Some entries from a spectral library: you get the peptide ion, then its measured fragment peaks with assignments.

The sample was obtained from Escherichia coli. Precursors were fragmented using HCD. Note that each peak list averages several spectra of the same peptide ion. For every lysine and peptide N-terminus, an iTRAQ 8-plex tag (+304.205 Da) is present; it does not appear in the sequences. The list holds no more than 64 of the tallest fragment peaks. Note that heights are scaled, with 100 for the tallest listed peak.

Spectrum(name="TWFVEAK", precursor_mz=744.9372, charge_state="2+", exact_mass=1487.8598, peak_list=[(201.184,100),(219.194,59),(388.248,43),(1184.666,43),(406.259,40,"b1"),(451.317,40,"y1"),(205.191,35),(739.409,35,"b3"),(522.355,30,"y2"),(203.185,30),(147.109,25),(592.340,24,"b2"),(143.102,24),(305.211,24,"cleaved tag"),(145.101,24),(149.117,21),(223.202,20),(651.399,20,"y3"),(362.233,20),(838.479,20,"b4"),(145.110,18),(897.536,18,"y5"),(750.469,18,"y4"),(139.087,18),(967.520,17,"b5"),(221.195,17),(141.103,17),(1083.618,15,"y6"),(711.414,15,"a3"),(487.264,14),(141.094,14),(564.345,14,"a2"),(163.112,13),(574.331,10,"b2-H2O"),(1038.559,10,"b6"),(161.111,10),(143.110,10),(157.098,10),(110.072,9),(735.933,9,"prec-H2O++"),(165.118,8),(374.155,8),(159.092,8,"imm. W"),(288.136,8),(166.102,7),(136.077,7),(169.098,7),(188.111,7),(175.120,7),(546.336,7),(1270.688,6),(159.105,6),(376.248,6),(721.398,6,"b3-H2O"),(233.132,6),(415.201,6),(1166.653,6),(1346.775,6),(130.066,5),(633.393,5,"y3-H2O"),(1328.761,5),(435.203,5),(346.160,5),(188.153,4)])
Est. probability: 99%

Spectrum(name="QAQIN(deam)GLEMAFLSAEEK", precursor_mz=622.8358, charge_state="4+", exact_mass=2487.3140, peak_list=[(433.269,100,"b1"),(632.365,79,"b3"),(451.318,67,"y1"),(504.308,49,"b2"),(201.184,44),(259.093,43,"internal-EE"),(166.102,43),(219.194,43),(102.055,40,"imm. E"),(104.053,38,"imm. M"),(867.473,37,"y5"),(580.364,35,"y2"),(153.108,34),(709.402,30,"y3"),(745.448,29,"b4"),(917.504,26,"b6"),(101.072,25,"imm. Q"),(305.211,24,"cleaved tag"),(1159.627,24,"b8"),(780.445,23,"y4"),(200.104,20,"internal-AQ"),(205.191,19),(261.170,17),(243.134,17,"internal-LE"),(415.183,16,"internal-N(deam)GLE"),(145.100,16),(239.096,16),(223.201,16),(147.109,16),(255.087,15),(201.087,15,"internal-AE"),(143.101,14),(261.099,14),(617.264,14),(221.194,14),(580.822,13),(217.138,13),(225.044,13),(139.087,12),(163.098,12),(131.082,11,"internal-SA-CO"),(162.095,11),(173.093,8,"internal-AE-CO"),(252.657,8),(203.184,8),(160.088,8),(159.077,7,"internal-SA"),(373.227,7),(257.094,7),(145.110,7),(562.347,7,"y2-H2O"),(136.076,7),(433.207,7),(103.055,6),(918.496,6,"b6 isotope"),(183.114,6),(564.403,6),(286.140,6,"internal-IN(deam)G"),(432.267,5),(1963.052,5),(764.322,5),(203.140,5),(541.263,5),(163.111,5)])
Est. probability: 99%

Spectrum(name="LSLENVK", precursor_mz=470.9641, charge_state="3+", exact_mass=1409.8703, peak_list=[(451.318,100,"y1"),(201.184,54),(219.194,47),(487.318,45,"b2-H2O"),(418.296,44,"b1"),(505.328,41,"b2"),(102.056,35,"imm. E"),(145.101,34),(153.109,28),(305.211,26,"cleaved tag"),(747.455,20,"b4"),(173.129,19),(861.498,18,"b5"),(618.414,18,"b3"),(141.103,18),(147.108,18),(159.092,17),(166.102,16),(376.248,15),(436.251,14),(143.110,13),(143.102,13),(551.280,13),(199.145,12),(163.112,12),(600.402,11,"b3-H2O"),(550.386,11,"y2"),(186.124,10),(226.083,10),(110.072,10),(165.118,10),(215.122,9),(489.330,9),(201.124,9),(205.191,8),(548.376,8),(139.087,8),(664.443,8),(163.098,8),(390.301,7,"a1"),(104.053,7),(223.202,7),(203.184,7),(590.418,7,"a3"),(149.117,6),(130.066,6),(233.132,6),(188.111,6),(181.074,6),(717.392,6),(129.103,6),(304.232,6),(274.689,5),(776.450,5,"y4-NH3"),(130.087,5),(221.195,5),(244.094,5),(477.333,5,"a2"),(127.087,5),(244.162,5),(153.078,5),(280.130,5),(157.098,5),(169.098,5)])
Est. probability: 99%